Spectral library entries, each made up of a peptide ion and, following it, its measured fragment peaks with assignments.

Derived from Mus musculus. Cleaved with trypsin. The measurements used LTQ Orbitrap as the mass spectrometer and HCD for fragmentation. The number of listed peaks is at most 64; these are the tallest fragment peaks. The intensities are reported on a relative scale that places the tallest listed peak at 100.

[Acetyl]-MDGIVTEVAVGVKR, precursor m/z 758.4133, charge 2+
346.107 (100) "b3"; 1057.637 (96) "y10"; 958.568 (88) "y9"; 289.085 (47) "b2"
728.478 (32) "y7"; 459.192 (28) "b4"; 857.519 (28) "y8"; 629.410 (25) "y6"
174.058 (24) "b1"; 175.119 (17) "y1"; 431.195 (14) "a4"; 459.302 (13) "y4"
258.145 (9); 558.373 (9) "y5"; 240.134 (9); 146.063 (8) "a1"
173.056 (8) "int(DG)"; 286.141 (6) "int(DGI)"; 413.186 (6); 558.260 (5) "b5"
1170.736 (5); 1040.607 (5) "y10-17"; 330.166 (5) "int(VTE)"; 941.542 (5) "y9-17"
914.549 (5); 143.118 (5) "int(GI-28)"; 1039.631 (4) "y10-18"; 1227.734 (4) "y12"
1342.755 (4); 442.275 (4) "y4-17"; 201.123 (4) "int(VT)"; 286.187 (4) "y2-17"
612.383 (3) "y6-17"; 303.214 (3) "y2"; 231.097 (3) "int(TE)"; 401.203 (3) "int(TEVA)"
479.790 (3) "y9(2+)"; 312.155 (3) "int(VTE-18)"; 711.452 (3) "y7-17"; 178.198 (3)
940.556 (2) "y9-18"; 183.113 (2) "int(VT-18)"; 500.274 (2); 171.113 (2) "int(GI)"
770.338 (2) "b7-18"; 117.511 (2); 529.324 (2) "y10(2+)"; 839.510 (2) "y8-18"
156.102 (2); 482.258 (2); 129.102 (2); 327.202 (2) "int(VAVG)"
641.298 (2) "b6-18"; 299.061 (2); 840.499 (2) "y8-17"; 541.351 (2) "y5-17"
1013.615 (2); 688.297 (2); 158.092 (2) "y1-17"; 353.220 (2)
402.284 (2) "y3"; 185.164 (2); 656.363 (2); 441.181 (2) "b4-18"
Assignment confidence: almost certain

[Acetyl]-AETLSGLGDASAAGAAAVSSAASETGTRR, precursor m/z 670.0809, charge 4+
746.881 (100) "y16(2+) iso1"; 746.379 (89) "y16(2+)"; 326.135 (83) "b3-18"; 782.399 (78) "y17(2+) iso1"
781.899 (69) "y17(2+)"; 861.434 (61) "y19(2+) iso1"; 860.932 (45) "y19(2+)"; 982.977 (44) "y22(2+) iso1"
817.917 (42) "y18(2+) iso1"; 817.416 (36) "y18(2+)"; 344.145 (32) "b3"; 682.350 (31) "y14(2+)"
439.219 (31) "b4-18"; 243.098 (31) "b2"; 982.476 (28) "y22(2+)"; 646.832 (27) "y13(2+)"
896.451 (27) "y20(2+)"; 116.140 (19); 213.087 (19); 611.313 (17) "y12(2+)"
1105.528 (17) "y11-17"; 718.371 (16) "y15(2+) iso1"; 773.406 (15); 717.868 (15) "y15(2+)"
271.140 (15) "int(AAGA)"; 561.779 (14) "y11(2+)"; 954.468 (14) "y21(2+) iso1"; 457.229 (14) "b4"
175.119 (14) "y1"; 200.103 (12) "int(AAG)"; 583.268 (10) "b6-18"; 143.118 (10) "int(GL-28)"
195.076 (10); 953.963 (9) "y21(2+)"; 886.498 (9); 973.971 (8) "y22-17(2+)"
185.092 (8); 1018.501 (8) "y10-17"; 187.144 (8); 624.394 (8)
1122.552 (8) "y11"; 1209.627 (8); 674.346 (7); 114.128 (7)
316.149 (7) "a3"; 384.191 (7); 342.175 (7); 258.145 (7) "int(LSG)"
630.395 (7); 159.077 (7) "int(AS)"; 244.096 (7); 286.139 (6) "int(LGD)"
860.430 (6) "y8-17"; 789.381 (6) "y7-17"; 544.262 (6) "b5"; 526.256 (6) "b5-18"
298.138 (6); 1204.607 (6); 1111.551 (6); 887.478 (6)
852.416 (5) "y19-17(2+)"; 590.339 (5) "y5"; 171.113 (5) "int(GL)"; 931.459 (5) "y9-17"
Assignment confidence: almost certain